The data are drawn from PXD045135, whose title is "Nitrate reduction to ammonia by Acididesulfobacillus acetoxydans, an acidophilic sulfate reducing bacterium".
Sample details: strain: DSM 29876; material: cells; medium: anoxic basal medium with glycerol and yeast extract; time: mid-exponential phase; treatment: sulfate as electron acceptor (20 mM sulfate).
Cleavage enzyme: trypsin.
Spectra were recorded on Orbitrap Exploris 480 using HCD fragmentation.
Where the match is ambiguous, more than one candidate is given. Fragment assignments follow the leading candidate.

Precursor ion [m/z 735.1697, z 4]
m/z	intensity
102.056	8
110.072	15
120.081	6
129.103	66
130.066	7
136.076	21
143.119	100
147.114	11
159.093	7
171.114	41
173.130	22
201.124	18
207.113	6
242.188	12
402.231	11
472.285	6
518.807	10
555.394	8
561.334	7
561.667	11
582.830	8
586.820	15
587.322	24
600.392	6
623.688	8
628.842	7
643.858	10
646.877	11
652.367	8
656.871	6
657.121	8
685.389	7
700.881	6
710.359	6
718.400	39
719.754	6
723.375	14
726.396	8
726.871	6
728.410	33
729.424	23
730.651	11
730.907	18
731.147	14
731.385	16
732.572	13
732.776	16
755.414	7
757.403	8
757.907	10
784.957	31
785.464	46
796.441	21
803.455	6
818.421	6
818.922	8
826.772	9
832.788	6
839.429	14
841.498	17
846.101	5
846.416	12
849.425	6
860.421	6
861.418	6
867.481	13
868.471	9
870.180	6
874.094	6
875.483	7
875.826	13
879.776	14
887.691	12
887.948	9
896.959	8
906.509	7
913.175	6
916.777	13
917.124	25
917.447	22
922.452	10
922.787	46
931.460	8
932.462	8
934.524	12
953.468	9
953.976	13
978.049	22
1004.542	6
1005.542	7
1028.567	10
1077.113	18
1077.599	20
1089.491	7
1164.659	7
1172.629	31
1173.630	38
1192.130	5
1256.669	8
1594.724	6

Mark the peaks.
102.056 Imm-E, 110.072 Imm-H, 136.076 Imm-Y, 173.130 a2, 201.124 b2, 472.285 y4, 555.394 b5, 561.334 y14 3+, 561.667 y14 3+ M+1, 582.830 y10 2+, 600.392 y5, 628.842 b12 2+, 646.877 y11 2+, 652.367 y17 3+, 656.871 y23 4+, 657.121 y23 4+ M+1, 685.389 b13 2+, 718.400 y19 3+, 728.410 y12 2+, 729.424 y6, 730.651 precursor-H2O 4+, 730.907 precursor-NH3 4+, 784.957 y13 2+, 785.464 b7, 832.788 y22 3+, 841.498 y14 2+, 875.483 y23 3+, 913.175 y24 3+, 934.524 y16 2+, 978.049 y17 2+, 1028.567 y18 2+, 1164.659 y10, 1192.130 y21 2+, 1256.669 b12

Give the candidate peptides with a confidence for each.
SILKLTEPTSGEIIYKGQHLEKLSPR (0.99)
Probably mixed in: AVETGRMWVNDYNNLPAHAPFGGYKK/4 at m/z 734.62, with 147.114 y1, 171.114 b2, 796.441 y7, 867.481 y8, 1004.542 y9, 1172.629 y11